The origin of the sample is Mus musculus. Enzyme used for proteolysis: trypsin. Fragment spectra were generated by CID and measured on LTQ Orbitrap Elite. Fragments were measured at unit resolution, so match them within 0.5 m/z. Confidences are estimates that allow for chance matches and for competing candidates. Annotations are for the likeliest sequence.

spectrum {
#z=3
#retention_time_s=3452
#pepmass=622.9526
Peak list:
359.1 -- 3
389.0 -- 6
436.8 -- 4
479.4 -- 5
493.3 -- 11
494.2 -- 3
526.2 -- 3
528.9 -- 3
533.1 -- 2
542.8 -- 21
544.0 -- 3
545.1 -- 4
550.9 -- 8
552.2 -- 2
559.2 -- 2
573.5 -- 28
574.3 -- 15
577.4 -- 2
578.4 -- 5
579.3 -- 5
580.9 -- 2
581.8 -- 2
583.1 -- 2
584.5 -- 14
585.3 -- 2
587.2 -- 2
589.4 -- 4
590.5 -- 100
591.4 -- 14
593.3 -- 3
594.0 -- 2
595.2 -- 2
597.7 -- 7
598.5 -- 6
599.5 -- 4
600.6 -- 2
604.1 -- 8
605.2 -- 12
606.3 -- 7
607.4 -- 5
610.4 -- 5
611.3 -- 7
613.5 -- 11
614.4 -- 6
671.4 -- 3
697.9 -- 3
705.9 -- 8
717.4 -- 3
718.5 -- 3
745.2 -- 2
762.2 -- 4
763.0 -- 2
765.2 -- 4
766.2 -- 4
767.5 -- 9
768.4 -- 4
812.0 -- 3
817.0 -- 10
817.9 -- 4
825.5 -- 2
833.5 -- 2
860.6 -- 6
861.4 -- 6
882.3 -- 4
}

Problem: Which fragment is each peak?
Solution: 359.1 (y3 +PDK), 526.2 (y4 +S(+79.97)), 882.3 (y7 +VQE), 767.5 (y12(2+)), 817.0 (y13(2+) +V), 493.3 (b8(2+)), 542.8 (b9(2+) +V), 705.9 (b12-H3PO4(2+)), 590.5 (p-H3PO4(3+))

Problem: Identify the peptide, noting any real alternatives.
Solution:
1) FSVTHHYLVQES(+79.97)PDK [0.99]

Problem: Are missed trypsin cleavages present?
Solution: No site was missed.

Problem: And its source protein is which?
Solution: Rab3 GTPase-activating protein catalytic subunit (Rab3gap1, Q80UJ7), residues 72 to 86.